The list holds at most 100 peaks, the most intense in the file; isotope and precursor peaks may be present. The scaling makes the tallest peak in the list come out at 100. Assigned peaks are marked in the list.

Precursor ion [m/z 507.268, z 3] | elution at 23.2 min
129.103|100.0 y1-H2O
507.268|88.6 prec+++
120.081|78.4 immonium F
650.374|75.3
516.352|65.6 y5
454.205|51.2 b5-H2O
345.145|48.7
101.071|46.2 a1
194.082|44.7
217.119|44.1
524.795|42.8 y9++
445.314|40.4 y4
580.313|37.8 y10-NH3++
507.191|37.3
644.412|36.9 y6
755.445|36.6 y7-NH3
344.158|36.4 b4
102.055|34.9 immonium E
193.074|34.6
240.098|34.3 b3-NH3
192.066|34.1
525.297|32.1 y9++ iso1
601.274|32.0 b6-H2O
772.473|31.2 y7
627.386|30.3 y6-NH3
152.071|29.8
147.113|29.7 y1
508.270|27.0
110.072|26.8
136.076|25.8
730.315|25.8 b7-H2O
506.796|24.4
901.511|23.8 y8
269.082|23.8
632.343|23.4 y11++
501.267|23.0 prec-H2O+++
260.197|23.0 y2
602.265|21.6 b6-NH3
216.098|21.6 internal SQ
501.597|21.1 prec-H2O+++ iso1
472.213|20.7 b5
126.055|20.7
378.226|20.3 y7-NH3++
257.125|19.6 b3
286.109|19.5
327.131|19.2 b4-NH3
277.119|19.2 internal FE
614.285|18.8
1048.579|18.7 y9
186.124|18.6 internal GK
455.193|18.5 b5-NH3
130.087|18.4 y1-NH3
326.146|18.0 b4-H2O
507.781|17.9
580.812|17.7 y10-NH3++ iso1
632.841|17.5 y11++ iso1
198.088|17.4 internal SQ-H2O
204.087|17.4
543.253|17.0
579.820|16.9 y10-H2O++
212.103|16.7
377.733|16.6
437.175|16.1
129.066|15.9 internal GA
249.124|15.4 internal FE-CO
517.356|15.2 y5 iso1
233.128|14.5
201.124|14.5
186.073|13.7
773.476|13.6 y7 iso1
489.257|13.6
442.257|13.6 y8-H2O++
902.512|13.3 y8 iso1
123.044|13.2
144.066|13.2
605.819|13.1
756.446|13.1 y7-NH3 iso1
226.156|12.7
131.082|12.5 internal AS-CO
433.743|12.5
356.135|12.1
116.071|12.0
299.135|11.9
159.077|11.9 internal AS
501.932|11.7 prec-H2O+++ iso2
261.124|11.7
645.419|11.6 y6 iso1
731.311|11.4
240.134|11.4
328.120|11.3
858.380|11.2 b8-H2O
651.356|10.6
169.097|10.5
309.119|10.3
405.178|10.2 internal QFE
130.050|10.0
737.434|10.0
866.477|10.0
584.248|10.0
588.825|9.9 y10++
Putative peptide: QGASQFEQQAGKLK
ID confidence: 0.99
Modified residues: none; Theoretical neutral mass: 1518.7791 Da; Explained intensity: 62%; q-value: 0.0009; From protein: Vesicle-associated membrane protein 2 (LOC103508917, A0A3Q0IXP7); Position in protein: 73-86; Protein's organism: Diaphorina citri; Measured neutral mass: 1518.782 Da

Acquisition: The origin of the sample is Diaphorina citri. No enzymatic digestion preceded the measurement of these peptides. Instrument | Orbitrap Fusion Lumos.